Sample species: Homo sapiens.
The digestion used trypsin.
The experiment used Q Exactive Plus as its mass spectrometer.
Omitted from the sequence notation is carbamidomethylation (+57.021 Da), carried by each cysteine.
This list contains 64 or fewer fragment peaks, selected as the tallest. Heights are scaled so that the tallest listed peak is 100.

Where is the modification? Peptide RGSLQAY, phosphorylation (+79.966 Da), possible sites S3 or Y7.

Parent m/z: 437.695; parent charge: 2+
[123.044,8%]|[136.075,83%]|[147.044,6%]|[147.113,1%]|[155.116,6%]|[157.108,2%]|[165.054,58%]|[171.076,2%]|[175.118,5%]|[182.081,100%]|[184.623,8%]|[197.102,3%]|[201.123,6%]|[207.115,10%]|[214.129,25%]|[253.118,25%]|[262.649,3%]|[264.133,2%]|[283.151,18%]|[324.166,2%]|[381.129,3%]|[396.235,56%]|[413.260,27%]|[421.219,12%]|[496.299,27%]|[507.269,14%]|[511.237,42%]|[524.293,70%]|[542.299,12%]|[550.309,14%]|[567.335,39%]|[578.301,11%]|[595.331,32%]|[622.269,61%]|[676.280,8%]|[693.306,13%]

Ion(s) y1 at 182.081, y2 at 253.118 and b5 at 622.269: match for S3, no match for Y7. The modification sits at S3, so the peptide is RGS(ph)LQAY.

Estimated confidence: firm, 99%
Ion assignments: 182.08 is y1 | 253.12 is y2 | 214.13 is b2 | 381.13 is b3 | 622.27 is b5 | 693.31 is b6 | 197.10 is b2-NH3 | 283.15 is b3-H3PO4 | 396.24 is b4-H3PO4 | 524.29 is b5-H3PO4 | 262.65 is b5-H3PO4 2+ | 595.33 is b6-H3PO4 | 676.28 is b6-NH3 | 136.08 is Imm-Y